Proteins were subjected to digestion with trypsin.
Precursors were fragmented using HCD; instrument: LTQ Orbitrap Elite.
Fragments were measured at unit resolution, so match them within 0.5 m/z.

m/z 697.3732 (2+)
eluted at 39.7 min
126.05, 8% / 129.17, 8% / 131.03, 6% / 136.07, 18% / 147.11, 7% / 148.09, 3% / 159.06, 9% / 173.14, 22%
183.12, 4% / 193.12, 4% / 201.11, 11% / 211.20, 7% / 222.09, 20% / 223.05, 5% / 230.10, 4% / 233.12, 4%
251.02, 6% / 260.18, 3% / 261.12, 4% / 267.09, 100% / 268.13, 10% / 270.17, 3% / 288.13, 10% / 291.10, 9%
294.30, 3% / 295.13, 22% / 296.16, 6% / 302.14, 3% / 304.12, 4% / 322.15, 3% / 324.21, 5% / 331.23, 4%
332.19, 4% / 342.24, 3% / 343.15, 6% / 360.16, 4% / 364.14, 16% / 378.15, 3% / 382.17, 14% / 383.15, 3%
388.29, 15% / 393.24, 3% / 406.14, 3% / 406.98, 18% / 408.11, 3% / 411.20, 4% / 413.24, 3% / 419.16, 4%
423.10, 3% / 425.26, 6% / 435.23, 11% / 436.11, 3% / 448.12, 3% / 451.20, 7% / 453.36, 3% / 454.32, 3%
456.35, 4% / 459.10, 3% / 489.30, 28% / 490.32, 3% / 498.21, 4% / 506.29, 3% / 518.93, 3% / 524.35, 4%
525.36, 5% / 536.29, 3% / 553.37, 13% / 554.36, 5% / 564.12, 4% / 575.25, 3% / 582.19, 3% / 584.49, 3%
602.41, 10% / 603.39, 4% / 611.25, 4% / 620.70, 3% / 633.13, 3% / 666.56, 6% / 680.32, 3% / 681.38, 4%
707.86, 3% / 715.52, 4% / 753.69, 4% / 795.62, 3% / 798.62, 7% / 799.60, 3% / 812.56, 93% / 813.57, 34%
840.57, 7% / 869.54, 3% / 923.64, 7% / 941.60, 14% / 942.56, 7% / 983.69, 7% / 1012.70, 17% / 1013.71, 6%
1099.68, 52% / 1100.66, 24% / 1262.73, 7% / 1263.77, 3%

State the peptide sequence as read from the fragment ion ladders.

The precursor has m/z 697.3732 and charge 2+, which gives a neutral mass of 1392.732 Da.

We read the y series from the C-terminus, starting from water plus a proton (19.018):
y1 147.11: +128.09 = K/Q
y2 260.18: +113.07 = L/I
y3 331.23: +71.05 = A
y4 388.29: +57.06 = G
y5 489.30: +101.01 = T
y6 602.41: +113.11 = L/I
y7 715.52: +113.11 = L/I
y8 812.56: +97.04 = P
y9 941.60: +129.04 = E
y10 1012.70: +71.10 = A
y11 1099.68: +86.98 = S
y12 1262.73: +163.05 = Y
From: last y ion; to: whole peptide (MH+); difference: 131.01 = M

Reading the b ions from the N-terminus, with a proton (1.007) as the start:
b2 295.13: +294.12 = a gap, perhaps F + F, or F + M(+15.99), or M + Y, or M(+15.99) + M(+15.99)
b3 382.17: +87.04 = S
b5 582.19: +200.02 = a gap, perhaps A + E, or C + P, or L/I + S, or T + V

MYSAEPLITGAIK matches; calculated mass 1392.732 Da. Note that the steps do not separate L from I or K from Q.

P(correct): 99%
Peaks accounted for:
- 147.11: y1
- 260.18: y2
- 331.23: y3
- 388.29: y4
- 489.30: y5
- 602.41: y6
- 715.52: y7
- 812.56: y8
- 406.98: y8^2
- 941.60: y9
- 1012.70: y10
- 1099.68: y11
- 1262.73: y12
- 295.13: b2
- 382.17: b3
- 582.19: b5
- 129.17: y1-H2O
- 584.49: y6-H2O
- 795.62: y8-NH3
- 923.64: y9-H2O
- 364.14: b3-H2O
- 435.23: b4-H2O
- 267.09: a2
- 425.26: a4
- 136.07: imm. Y
- 383.15: b3 isotope
- 436.11: b4-H2O isotope
- 490.32: y5 isotope
- 603.39: y6 isotope
- 813.57: y8 isotope
- 942.56: y9 isotope
- 1013.71: y10 isotope
- 1100.66: y11 isotope
- 1263.77: y12 isotope